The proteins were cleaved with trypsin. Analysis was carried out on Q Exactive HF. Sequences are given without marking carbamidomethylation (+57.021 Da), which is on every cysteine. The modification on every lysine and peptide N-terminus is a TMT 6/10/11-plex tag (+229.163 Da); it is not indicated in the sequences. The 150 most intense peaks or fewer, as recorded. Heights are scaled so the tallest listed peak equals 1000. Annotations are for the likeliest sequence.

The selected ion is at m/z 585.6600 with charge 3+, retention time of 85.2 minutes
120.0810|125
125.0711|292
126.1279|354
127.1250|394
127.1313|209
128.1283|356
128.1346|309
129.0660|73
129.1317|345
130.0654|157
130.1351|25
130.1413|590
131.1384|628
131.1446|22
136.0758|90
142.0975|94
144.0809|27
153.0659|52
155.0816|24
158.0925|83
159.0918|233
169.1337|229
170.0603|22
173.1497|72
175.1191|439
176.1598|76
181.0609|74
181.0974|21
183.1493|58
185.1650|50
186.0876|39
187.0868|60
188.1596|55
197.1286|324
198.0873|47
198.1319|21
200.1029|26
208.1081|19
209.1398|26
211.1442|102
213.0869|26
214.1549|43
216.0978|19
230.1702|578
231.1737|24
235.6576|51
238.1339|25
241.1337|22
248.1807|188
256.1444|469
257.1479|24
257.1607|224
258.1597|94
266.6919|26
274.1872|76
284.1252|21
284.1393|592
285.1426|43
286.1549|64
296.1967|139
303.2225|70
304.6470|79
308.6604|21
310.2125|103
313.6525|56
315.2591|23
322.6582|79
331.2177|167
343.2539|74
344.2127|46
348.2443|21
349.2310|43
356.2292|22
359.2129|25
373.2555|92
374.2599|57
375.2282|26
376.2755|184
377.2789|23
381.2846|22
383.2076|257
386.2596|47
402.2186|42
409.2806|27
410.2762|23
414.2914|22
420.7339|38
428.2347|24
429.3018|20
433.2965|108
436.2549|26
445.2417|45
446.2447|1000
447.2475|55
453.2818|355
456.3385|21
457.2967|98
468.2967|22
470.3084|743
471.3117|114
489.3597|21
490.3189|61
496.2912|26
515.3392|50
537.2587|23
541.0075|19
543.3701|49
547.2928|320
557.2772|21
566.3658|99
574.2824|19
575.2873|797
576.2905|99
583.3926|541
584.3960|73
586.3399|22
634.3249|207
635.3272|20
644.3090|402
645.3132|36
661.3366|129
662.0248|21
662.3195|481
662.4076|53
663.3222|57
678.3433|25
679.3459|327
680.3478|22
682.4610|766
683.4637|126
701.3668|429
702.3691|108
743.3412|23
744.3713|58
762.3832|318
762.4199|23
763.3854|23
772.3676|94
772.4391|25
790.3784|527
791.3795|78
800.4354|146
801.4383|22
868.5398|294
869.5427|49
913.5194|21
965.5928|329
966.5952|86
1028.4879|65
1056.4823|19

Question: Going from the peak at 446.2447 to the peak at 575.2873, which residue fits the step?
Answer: A difference of 129.0426 is observed; it matches glutamate (E), residue mass 129.0426.

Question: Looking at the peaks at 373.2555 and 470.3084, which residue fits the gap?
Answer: For a gap of 97.0529, the match is proline (P), with residue mass 97.0528.

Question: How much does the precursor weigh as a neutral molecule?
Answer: Using (m/z − 1.00728) × 3, the mass is 1753.958 Da.

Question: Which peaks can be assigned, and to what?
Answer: 446.24: b2; 575.29: b3; 682.46: y6; 470.31: y4; 131.14: reporter; 284.14: internal PW; 130.14: reporter; 230.17: tag ion; 583.39: y5; 790.38: b5; 662.32: b4; 256.14: internal PW-CO; 175.12: y1; 644.31: b4-H2O; 127.13: reporter; 128.13: reporter; 453.28: y4-NH3; 126.13: reporter; 129.13: reporter; 965.59: y8; 197.13: internal PV; 547.29: a3; 762.38: a5; 128.13: reporter; 868.54: y7; 383.21: internal PWV; 159.09: imm. W; 169.13: internal PV-CO; 257.16: y2-NH3; 127.13: reporter; 634.32: a4; 331.22: b1; 296.20: internal PVV; 683.46: y6+i; 471.31: y4+i; 310.21: internal VLP; 211.14: internal LP; 576.29: b3+i; 566.37: y5-NH3; 772.37: b5-H2O; 258.16: internal WV-CO; 373.26: y3; 966.60: y8+i; 158.09: y1-NH3; 791.38: b5+i; 274.19: y2; 584.40: y5+i; 303.22: a1; 286.15: internal WV; 183.15: internal LP-CO; 663.32: b4+i; 447.25: b2+i; 235.66: y4²⁺; 869.54: y7+i; 198.09: internal SQ-H2O; 285.14: internal PW+i; 645.31: b4-H2O+i; 409.28: internal VLPV; 496.29: internal PWVL; 130.14: reporter; 428.23: b2-H2O; 231.17: tag ion+i; 257.15: internal PW-CO+i; 763.39: a5+i; 131.14: reporter; 356.23: y3-NH3; 198.13: internal PV+i; 557.28: b3-H2O; 635.33: a4+i; 1056.48: b7-NH3; 216.10: internal SQ

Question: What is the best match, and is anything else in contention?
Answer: TDESQPWVLPVVR (confidence 0.99)

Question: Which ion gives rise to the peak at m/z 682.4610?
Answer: The peak at m/z 682.4610 comes from y6, that is, the last 6 residues (VLPVVR), charge 1+.

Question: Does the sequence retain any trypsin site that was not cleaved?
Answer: Zero missed sites.

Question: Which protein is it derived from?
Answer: Aspartate aminotransferase, cytoplasmic (Got1, P05201), residues 43 to 55.